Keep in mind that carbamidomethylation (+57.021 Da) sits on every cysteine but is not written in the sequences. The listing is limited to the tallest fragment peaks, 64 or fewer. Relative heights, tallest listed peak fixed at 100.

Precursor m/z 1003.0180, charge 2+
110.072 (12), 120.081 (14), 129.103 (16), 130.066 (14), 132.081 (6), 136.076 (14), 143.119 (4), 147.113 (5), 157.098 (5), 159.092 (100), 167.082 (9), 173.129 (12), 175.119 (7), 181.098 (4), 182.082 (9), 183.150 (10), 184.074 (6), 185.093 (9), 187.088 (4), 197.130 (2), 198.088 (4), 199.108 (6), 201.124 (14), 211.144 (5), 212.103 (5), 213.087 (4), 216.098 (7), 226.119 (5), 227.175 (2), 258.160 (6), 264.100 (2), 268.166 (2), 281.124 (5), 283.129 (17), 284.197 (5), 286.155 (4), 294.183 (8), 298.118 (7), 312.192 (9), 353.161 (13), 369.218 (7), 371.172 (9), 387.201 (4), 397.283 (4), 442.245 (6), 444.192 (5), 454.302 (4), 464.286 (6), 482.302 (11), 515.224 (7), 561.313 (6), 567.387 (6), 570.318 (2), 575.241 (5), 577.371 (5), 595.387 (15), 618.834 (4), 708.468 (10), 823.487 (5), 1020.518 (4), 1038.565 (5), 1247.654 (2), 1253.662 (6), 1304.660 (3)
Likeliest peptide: IPTIGIIDTNTNPSWVTY (0.99)
Modified residues: none
Elemental formula: C92H141N21O29
Calculated monoisotopic mass: 2004.0204 Da
Error: +0.5 ppm
Share of listed intensity explained: 69%
Bond coverage: 10 of 17
Species: Neurospora crassa
Termini: one end was not made by the enzyme
Order taken from the database: I1-P2, I4-G5, T9-N10, T11-N12, P13-V16
Ions assigned: 136.076 immonium Y; 157.098 int PS-CO; 159.092 immonium W; 167.082 int PS-H2O; 173.129 int VT-CO; 181.098 int PT-H2O; 182.082 y1; 183.150 a2; 185.093 int PS; 198.088 int TN-H2O; 199.108 int PT; 201.124 int VT; 211.144 b2; 212.103 int NP; 216.098 int TN; 227.175 int II; 258.160 int WV-CO; 283.129 y2; 284.197 a3; 286.155 int WV; 294.183 b3-H2O; 312.192 b3; 353.161 int PSW-H2O; 371.172 int PSW; 387.201 int WVT; 397.283 int IGII; 454.302 a5; 464.286 b5-H2O; 482.302 b5; 567.387 a6; 577.371 b6-H2O; 595.387 b6; 708.468 b7; 823.487 b8; 1038.565 b10; 1253.662 b12

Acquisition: The sample under study is from Neurospora crassa. Sample conditions: strain: FGSC 2489; genotype: wild type; medium: Vogel's salts, pre-grown on 2% sucrose; treatment: cellobiose; dose: 0.5%; time: 2 minute. Proteolysis: trypsin. Source instrument: Q Exactive.